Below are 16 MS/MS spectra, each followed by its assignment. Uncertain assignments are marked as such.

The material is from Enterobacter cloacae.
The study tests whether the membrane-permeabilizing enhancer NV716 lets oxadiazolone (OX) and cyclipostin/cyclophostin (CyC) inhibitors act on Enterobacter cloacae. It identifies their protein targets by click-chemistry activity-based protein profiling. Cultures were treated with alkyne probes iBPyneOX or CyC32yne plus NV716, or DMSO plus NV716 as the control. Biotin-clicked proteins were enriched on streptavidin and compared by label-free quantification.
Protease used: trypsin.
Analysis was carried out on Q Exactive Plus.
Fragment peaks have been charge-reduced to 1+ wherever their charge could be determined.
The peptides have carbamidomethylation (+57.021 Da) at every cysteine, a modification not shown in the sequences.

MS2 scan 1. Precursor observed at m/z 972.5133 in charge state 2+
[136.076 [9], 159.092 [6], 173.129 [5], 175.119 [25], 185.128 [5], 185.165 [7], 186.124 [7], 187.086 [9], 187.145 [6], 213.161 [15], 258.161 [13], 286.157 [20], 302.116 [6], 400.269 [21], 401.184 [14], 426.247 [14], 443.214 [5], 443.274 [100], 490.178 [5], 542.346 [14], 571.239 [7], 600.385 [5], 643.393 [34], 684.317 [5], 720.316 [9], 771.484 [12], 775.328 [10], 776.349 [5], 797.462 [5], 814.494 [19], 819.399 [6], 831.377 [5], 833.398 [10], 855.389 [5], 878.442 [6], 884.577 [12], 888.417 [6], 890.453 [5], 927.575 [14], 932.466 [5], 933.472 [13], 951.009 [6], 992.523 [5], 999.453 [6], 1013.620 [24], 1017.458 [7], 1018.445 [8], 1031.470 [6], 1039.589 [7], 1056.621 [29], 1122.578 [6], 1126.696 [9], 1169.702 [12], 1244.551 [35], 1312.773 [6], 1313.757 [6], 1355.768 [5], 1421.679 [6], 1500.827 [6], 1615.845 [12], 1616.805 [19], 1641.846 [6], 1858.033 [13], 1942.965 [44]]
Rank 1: unassigned
Neutral mass: 1943.012 Da

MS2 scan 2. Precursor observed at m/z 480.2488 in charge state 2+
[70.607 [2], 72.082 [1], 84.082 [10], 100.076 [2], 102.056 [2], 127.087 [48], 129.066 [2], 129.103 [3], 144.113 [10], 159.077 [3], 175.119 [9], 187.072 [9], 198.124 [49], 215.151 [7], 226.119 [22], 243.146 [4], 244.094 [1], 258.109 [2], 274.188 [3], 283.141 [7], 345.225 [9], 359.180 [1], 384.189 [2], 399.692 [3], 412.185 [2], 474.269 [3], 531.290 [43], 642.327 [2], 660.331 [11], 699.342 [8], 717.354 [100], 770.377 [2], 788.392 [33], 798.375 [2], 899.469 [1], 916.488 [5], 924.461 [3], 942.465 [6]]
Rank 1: no confident match
Neutral mass: 958.483 Da

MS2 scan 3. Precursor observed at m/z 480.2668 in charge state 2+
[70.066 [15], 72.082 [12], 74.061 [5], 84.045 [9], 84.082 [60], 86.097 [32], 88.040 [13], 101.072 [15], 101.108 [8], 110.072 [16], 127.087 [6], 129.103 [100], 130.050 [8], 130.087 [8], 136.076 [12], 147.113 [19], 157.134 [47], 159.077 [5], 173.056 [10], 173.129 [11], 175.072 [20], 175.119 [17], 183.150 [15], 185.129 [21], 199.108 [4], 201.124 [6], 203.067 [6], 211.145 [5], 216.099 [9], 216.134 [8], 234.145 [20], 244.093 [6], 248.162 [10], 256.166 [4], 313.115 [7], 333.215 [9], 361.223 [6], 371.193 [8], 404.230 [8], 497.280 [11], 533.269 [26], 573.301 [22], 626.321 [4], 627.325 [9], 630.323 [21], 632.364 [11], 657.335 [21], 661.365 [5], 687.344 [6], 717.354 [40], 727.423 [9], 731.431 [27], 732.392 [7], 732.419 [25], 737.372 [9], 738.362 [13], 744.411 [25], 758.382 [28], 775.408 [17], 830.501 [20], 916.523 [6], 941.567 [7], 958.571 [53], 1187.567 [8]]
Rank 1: unknown
Neutral mass: 958.519 Da

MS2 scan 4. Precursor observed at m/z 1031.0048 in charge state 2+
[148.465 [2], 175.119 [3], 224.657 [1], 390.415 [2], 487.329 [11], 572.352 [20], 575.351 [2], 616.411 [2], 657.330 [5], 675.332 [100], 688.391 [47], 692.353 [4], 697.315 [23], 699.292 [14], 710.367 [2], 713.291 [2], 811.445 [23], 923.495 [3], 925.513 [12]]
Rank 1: none found
Neutral mass: 2059.995 Da

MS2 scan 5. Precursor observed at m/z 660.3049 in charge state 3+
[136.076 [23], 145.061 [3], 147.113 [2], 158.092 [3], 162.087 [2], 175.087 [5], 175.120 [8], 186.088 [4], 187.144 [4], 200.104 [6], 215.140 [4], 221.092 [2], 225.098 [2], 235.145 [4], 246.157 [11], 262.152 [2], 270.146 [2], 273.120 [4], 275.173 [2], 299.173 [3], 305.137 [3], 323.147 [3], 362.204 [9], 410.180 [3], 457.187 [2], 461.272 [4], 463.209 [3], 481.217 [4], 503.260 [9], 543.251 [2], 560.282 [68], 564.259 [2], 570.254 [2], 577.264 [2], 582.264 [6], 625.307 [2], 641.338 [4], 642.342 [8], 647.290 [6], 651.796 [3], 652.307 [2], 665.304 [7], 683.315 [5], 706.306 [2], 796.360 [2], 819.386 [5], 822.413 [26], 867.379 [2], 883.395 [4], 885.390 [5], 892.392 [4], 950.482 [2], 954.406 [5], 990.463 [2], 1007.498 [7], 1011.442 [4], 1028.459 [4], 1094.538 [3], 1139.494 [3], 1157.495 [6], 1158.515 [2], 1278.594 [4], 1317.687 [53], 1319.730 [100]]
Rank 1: unassigned
Neutral mass: 1977.893 Da

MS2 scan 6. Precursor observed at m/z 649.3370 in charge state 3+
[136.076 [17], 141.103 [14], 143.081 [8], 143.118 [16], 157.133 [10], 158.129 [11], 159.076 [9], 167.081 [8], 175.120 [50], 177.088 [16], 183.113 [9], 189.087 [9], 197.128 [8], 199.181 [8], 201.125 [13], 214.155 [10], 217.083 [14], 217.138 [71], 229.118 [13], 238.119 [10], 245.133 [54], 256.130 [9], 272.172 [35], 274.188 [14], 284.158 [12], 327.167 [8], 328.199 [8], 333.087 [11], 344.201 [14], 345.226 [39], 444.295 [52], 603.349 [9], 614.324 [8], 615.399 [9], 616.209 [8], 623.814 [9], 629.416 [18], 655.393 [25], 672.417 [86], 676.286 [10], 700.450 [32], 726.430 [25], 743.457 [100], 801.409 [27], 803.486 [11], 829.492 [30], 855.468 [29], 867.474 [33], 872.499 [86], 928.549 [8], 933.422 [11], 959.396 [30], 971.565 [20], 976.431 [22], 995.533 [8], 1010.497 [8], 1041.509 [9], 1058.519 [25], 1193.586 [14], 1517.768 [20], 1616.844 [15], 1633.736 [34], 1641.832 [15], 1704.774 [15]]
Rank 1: no reliable match
Neutral mass: 1944.989 Da

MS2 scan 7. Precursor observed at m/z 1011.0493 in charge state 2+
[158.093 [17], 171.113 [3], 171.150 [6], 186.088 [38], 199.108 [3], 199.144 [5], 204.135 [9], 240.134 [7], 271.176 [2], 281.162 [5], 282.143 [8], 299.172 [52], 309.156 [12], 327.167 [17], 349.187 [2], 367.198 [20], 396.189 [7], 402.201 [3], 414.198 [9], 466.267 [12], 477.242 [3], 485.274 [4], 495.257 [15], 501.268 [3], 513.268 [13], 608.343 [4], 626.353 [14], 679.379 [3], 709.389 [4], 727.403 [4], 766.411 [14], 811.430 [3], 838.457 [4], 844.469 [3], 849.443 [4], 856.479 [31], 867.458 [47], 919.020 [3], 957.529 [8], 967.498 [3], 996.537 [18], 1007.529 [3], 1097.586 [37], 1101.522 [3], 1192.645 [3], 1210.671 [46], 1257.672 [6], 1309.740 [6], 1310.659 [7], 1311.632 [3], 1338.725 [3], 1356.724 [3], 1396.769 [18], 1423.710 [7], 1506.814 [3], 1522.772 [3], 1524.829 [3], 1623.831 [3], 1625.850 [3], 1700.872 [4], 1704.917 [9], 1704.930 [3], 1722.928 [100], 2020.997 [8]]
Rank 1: none found
Neutral mass: 2020.084 Da

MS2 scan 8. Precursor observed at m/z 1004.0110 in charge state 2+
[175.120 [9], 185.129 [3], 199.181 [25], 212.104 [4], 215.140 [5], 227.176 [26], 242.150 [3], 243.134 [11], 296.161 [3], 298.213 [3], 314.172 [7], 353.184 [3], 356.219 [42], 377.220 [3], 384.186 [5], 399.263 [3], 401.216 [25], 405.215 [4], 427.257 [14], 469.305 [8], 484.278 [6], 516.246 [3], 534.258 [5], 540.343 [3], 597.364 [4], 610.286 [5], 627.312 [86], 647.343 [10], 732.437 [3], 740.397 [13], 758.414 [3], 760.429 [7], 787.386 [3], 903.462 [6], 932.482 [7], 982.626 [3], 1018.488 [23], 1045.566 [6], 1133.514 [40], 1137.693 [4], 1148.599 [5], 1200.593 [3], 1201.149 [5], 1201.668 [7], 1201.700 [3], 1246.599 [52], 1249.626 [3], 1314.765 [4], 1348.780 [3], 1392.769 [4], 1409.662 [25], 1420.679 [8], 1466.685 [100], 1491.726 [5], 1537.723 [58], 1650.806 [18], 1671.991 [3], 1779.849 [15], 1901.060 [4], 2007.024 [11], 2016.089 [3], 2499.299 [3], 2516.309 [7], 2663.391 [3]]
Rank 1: no reliable match
Neutral mass: 2006.007 Da

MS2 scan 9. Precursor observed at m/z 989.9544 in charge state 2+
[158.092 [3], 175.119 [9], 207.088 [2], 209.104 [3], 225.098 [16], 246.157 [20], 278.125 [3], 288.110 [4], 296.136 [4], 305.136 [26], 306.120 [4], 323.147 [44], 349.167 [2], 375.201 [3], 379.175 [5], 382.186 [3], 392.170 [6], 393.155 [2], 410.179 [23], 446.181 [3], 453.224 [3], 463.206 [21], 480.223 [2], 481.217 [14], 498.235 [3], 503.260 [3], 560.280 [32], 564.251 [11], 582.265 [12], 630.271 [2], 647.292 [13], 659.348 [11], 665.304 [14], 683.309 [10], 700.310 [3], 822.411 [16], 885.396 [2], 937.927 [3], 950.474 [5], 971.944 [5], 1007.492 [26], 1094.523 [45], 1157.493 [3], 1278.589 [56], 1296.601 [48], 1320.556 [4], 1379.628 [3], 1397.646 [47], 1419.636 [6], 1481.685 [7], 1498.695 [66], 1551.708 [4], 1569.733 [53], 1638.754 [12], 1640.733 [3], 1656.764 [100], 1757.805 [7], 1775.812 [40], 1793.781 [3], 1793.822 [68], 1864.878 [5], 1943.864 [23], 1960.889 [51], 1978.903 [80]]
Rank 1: no confident match
Neutral mass: 1977.894 Da

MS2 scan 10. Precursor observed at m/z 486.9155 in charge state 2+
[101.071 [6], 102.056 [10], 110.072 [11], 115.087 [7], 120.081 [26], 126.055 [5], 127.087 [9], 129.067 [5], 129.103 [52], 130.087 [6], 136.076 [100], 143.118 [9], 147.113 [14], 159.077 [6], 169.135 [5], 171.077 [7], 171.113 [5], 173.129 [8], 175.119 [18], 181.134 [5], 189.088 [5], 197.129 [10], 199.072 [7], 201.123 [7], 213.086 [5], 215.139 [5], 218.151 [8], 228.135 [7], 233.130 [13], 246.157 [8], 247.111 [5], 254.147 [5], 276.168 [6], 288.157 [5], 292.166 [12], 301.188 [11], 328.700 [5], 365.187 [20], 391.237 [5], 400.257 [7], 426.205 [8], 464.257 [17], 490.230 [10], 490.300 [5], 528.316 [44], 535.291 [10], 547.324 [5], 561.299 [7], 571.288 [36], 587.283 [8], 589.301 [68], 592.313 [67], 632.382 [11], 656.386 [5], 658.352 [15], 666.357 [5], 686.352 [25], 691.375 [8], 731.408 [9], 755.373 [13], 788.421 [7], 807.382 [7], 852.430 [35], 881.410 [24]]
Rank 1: no confident match
Neutral mass: 971.816 Da

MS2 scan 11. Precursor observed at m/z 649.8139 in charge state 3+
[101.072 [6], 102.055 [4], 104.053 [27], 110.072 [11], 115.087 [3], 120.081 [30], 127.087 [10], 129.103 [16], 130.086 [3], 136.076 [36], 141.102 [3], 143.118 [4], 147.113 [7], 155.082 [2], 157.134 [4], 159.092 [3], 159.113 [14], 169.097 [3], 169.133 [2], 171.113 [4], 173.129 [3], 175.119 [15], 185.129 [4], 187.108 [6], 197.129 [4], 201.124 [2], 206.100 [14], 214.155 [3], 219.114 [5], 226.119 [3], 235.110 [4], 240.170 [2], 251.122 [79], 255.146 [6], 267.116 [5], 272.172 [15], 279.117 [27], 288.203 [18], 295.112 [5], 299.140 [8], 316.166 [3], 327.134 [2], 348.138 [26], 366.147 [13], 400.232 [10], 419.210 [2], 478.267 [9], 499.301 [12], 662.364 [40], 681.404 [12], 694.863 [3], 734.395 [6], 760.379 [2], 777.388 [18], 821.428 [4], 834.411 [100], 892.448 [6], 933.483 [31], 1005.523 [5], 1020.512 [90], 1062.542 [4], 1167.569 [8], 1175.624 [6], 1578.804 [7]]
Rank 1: no reliable match
Neutral mass: 1946.420 Da

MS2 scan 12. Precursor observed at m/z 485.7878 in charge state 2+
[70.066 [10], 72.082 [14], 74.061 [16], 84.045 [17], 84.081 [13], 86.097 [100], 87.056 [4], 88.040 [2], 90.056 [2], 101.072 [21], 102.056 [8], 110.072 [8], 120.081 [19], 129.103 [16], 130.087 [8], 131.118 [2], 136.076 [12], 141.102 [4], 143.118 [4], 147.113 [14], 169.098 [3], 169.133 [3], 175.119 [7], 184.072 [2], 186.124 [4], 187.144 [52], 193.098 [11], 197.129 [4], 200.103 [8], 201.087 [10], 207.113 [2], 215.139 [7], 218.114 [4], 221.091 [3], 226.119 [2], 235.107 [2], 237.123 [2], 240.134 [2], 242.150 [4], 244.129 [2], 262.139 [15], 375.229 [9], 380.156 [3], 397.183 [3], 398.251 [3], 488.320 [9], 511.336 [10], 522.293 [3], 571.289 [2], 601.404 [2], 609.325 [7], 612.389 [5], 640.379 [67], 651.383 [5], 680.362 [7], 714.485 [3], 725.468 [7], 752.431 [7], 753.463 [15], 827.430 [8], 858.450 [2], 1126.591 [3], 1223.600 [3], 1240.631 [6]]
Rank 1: RLAGLELQA
Posterior probability: 0.75
Neutral mass: 969.561 Da
Matched peaks:
[70.066 [10] (none), 72.082 [14] (none), 74.061 [16] (none), 84.045 [17] (Imm-E-H2O), 84.081 [13] (none), 86.097 [100] (Imm-L/I), 87.056 [4] (none), 88.040 [2] (none), 90.056 [2] (y1+), 101.072 [21] (Imm-Q), 102.056 [8] (Imm-E), 110.072 [8] (none), 120.081 [19] (none), 129.103 [16] (none), 130.087 [8] (none), 131.118 [2] (none), 136.076 [12] (none), 141.102 [4] (none), 143.118 [4] (none), 147.113 [14] (none), 169.098 [3] (none), 169.133 [3] (none), 175.119 [7] (none), 184.072 [2] (none), 186.124 [4] (none), 187.144 [52] (none), 193.098 [11] (none), 197.129 [4] (none), 200.103 [8] (y2-H2O+), 201.087 [10] (y2-NH3+), 207.113 [2] (none), 215.139 [7] (none), 218.114 [4] (y2+), 221.091 [3] (none), 226.119 [2] (none), 235.107 [2] (none), 237.123 [2] (none), 240.134 [2] (none), 242.150 [4] (int(LAG)), 244.129 [2] (none), 262.139 [15] (none), 375.229 [9] (none), 380.156 [3] (none), 397.183 [3] (none), 398.251 [3] (b4+), 488.320 [9] (none), 511.336 [10] (b5+), 522.293 [3] (none), 571.289 [2] (none), 601.404 [2] (none), 609.325 [7] (none), 612.389 [5] (none), 640.379 [67] (b6+), 651.383 [5] (none), 680.362 [7] (none), 714.485 [3] (none), 725.468 [7] (a7+), 752.431 [7] (none), 753.463 [15] (b7+), 827.430 [8] (none), 858.450 [2] (none), 1126.591 [3] (none), 1223.600 [3] (none), 1240.631 [6] (none)]

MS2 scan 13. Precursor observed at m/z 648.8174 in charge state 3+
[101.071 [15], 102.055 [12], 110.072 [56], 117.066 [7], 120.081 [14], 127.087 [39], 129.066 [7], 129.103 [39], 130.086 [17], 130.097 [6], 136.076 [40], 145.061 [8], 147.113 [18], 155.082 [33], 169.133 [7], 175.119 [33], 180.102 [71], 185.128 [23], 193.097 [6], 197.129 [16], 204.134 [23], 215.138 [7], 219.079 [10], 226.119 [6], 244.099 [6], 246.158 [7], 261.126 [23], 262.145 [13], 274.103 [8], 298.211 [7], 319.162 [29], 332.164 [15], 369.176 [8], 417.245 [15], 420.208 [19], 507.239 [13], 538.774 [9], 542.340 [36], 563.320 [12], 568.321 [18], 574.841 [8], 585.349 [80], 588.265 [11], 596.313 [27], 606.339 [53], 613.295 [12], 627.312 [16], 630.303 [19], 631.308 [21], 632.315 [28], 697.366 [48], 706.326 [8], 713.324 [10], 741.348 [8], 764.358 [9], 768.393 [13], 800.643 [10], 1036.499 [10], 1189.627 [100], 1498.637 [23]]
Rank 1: no reliable match
Neutral mass: 1943.430 Da

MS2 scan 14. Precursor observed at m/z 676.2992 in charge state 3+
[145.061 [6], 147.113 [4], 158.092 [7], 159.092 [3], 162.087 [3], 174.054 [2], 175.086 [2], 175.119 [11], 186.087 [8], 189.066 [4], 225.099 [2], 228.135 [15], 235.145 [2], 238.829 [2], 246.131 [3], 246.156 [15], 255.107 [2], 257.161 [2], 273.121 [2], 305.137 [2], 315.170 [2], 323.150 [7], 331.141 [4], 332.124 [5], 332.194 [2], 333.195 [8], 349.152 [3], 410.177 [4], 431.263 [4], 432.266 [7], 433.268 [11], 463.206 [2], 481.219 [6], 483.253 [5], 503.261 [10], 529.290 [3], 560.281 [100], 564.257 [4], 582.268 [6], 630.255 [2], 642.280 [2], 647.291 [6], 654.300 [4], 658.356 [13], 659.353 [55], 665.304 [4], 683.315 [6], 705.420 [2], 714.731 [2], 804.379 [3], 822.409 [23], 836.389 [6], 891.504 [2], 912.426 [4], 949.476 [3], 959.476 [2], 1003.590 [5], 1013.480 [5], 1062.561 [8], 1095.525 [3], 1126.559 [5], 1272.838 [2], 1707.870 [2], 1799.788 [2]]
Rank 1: unknown
Neutral mass: 2025.876 Da

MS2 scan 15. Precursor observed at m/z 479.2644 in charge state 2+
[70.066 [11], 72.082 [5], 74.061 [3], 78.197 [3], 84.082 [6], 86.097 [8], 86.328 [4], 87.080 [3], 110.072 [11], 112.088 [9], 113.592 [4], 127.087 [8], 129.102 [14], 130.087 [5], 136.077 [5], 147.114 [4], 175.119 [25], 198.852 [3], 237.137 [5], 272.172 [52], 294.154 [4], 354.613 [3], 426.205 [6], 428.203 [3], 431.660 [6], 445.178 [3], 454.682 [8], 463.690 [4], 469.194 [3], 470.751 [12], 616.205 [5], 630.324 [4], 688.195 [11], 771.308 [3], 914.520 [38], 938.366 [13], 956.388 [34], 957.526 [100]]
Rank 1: no confident match
Neutral mass: 956.514 Da

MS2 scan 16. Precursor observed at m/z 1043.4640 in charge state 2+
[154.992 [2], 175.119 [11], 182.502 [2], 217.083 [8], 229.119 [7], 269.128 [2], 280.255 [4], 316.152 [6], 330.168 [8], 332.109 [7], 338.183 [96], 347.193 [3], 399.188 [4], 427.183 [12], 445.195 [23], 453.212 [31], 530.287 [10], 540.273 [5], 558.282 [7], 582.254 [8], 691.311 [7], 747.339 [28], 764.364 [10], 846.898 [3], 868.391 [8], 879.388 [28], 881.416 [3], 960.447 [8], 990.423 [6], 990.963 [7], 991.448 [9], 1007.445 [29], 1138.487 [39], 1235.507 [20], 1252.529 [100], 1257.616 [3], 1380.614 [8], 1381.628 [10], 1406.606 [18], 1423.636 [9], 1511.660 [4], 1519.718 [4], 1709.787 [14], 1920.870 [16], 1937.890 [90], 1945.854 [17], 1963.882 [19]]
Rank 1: unidentified
Neutral mass: 2084.913 Da